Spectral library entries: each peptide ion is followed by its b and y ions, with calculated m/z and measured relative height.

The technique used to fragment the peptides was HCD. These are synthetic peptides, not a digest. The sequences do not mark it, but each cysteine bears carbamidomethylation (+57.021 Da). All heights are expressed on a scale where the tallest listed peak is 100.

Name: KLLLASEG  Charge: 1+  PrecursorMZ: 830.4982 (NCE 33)
1. [205.08] 11 y2
2. [242.19] 24 b2
3. [292.11] 20 y3
4. [355.27] 83 b3
5. [363.15] 14 y4
6. [468.35] 80 b4
7. [476.24] 11 y5
8. [539.39] 100 b5
9. [589.32] 12 y6
10. [626.42] 37 b6
11. [755.47] 35 b7

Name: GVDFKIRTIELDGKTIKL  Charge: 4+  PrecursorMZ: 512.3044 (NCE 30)
1. [132.10] 15 y1
2. [157.10] 23 b2
3. [187.14] 3 y3++
4. [260.20] 19 y2
5. [272.12] 15 b3
6. [330.23] 61 y6++
7. [373.28] 4 y3
8. [444.28] 3 y8++
9. [474.33] 16 y4
10. [500.64] 6 y13+++
11. [543.34] 8 y14+++
12. [580.33] 8 b10++
13. [592.36] 25 y15+++
14. [596.34] 8 b16+++
15. [630.71] 100 y16+++
16. [636.87] 5 b11++
17. [639.04] 19 b17+++
18. [659.45] 7 y6
19. [660.37] 3 b6
20. [693.92] 6 y12++
21. [694.38] 48 b12++
22. [750.46] 8 y13++
23. [774.47] 8 y7
24. [814.51] 4 y14++
25. [837.46] 4 b15++

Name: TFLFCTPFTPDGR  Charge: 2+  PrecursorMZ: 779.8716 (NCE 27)
1. [175.12] 2 y1
2. [232.14] 14 y2
3. [249.12] 58 b2
4. [362.21] 46 b3
5. [395.20] 2 y7++
6. [444.22] 30 y4
7. [445.72] 2 y8++
8. [509.28] 9 b4
9. [525.74] 2 y9++
10. [545.27] 9 y5
11. [599.27] 3 y10++
12. [655.81] 4 y11++
13. [669.31] 4 b5
14. [692.34] 4 y6
15. [770.35] 4 b6
16. [789.39] 100 y7
17. [867.41] 1 b7
18. [890.44] 41 y8
19. [1050.47] 54 y9
20. [1115.52] 2 b9
21. [1197.54] 43 y10
22. [1310.62] 14 y11

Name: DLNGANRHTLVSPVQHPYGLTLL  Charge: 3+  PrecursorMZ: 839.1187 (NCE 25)
1. [132.10] 22 y1
2. [245.19] 56 y2
3. [439.71] 11 b8++
4. [490.24] 56 b9++
5. [546.78] 89 b10++
6. [596.32] 100 b11++
7. [619.35] 11 y11++
8. [639.83] 100 b12++
9. [776.46] 33 y7
10. [801.92] 33 b15++
11. [870.45] 56 b16++
12. [1000.51] 11 b18++
13. [1029.02] 11 b19++
14. [1085.56] 44 b20++
15. [1136.09] 67 b21++
16. [1144.12] 11 y21++
17. [1191.62] 11 b11
18. [1192.63] 44 b22++
19. [1237.69] 33 y11
20. [1324.73] 22 y12

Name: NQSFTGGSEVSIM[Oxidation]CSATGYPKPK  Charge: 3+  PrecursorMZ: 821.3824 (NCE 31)
1. [147.11] 6 y1
2. [243.11] 100 b2
3. [244.17] 85 y2
4. [330.14] 32 b3
5. [372.26] 8 y3
6. [469.31] 86 y4
7. [578.26] 6 b5
8. [628.29] 10 y11++
9. [632.38] 10 y5
10. [689.40] 28 y6
11. [728.35] 10 y13++
12. [777.89] 6 y14++
13. [790.45] 30 y7
14. [861.48] 25 y8
15. [885.92] 6 y16++
16. [942.95] 22 y18++
17. [948.51] 37 y9
18. [993.47] 17 y19++
19. [1067.00] 7 y20++
20. [1108.55] 61 y10
21. [1110.52] 27 y21++
22. [1255.58] 42 y11
23. [1368.67] 12 y12
24. [1455.70] 42 y13
25. [1554.77] 12 y14

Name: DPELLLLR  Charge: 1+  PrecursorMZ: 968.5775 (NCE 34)
1. [175.12] 8 y1
2. [342.13] 6 b3
3. [455.21] 7 b4
4. [568.30] 7 b5
5. [627.46] 8 y5
6. [681.38] 4 b6
7. [853.55] 100 y7

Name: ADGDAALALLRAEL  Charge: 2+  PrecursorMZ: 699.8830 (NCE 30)
1. [132.10] 20 y1
2. [187.07] 18 b2
3. [244.09] 15 b3
4. [359.12] 32 b4
5. [430.16] 25 b5
6. [488.28] 24 y4
7. [501.19] 21 b6
8. [601.37] 35 y5
9. [614.28] 13 b7
10. [634.34] 4 b13++
11. [685.32] 7 b8
12. [714.45] 44 y6
13. [785.49] 100 y7
14. [898.57] 78 y8
15. [969.61] 47 y9
16. [1040.65] 16 y10
17. [1067.58] 9 b11
18. [1138.62] 6 b12
19. [1212.69] 8 y12

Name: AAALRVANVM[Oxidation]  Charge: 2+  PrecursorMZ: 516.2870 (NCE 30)
1. [143.08] 20 b2
2. [166.05] 100 y1
3. [214.12] 15 b3
4. [265.12] 35 y2
5. [327.20] 2 b4
6. [379.16] 8 y3
7. [384.23] 5 b8++
8. [433.76] 2 b9++
9. [450.20] 2 y4
10. [483.30] 11 b5
11. [549.27] 3 y5
12. [582.37] 8 b6
13. [653.41] 21 b7
14. [705.37] 9 y6
15. [767.45] 55 b8
16. [818.46] 9 y7
17. [866.52] 49 b9
18. [889.49] 18 y8
19. [960.53] 1 y9

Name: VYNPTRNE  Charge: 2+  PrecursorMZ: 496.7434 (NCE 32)
1. [148.06] 2 y1
2. [263.14] 21 b2
3. [308.66] 10 y5++
4. [377.18] 4 b3
5. [418.20] 2 y3
6. [519.25] 7 y4
7. [616.30] 100 y5
8. [730.35] 87 y6
9. [893.41] 18 y7

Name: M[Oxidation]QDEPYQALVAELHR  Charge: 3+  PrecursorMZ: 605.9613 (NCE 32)
1. [175.12] 23 y1
2. [213.13] 1 y3++
3. [276.10] 12 b2
4. [277.66] 2 y4++
5. [312.18] 12 y2
6. [313.17] 9 y5++
7. [362.71] 10 y6++
8. [391.13] 11 b3
9. [419.25] 3 y7++
10. [425.26] 20 y3
11. [454.77] 2 y8++
12. [520.17] 30 b4
13. [554.30] 29 y4
14. [600.33] 2 y10++
15. [617.22] 28 b5
16. [625.34] 100 y5
17. [648.86] 15 y11++
18. [713.38] 2 y12++
19. [724.41] 91 y6
20. [770.89] 2 y13++
21. [780.29] 17 b6
22. [837.49] 35 y7
23. [908.35] 7 b7
24. [908.53] 39 y8
25. [979.38] 18 b8
26. [1036.59] 10 y9
27. [1092.47] 4 b9
28. [1199.65] 2 y10
29. [1296.71] 2 y11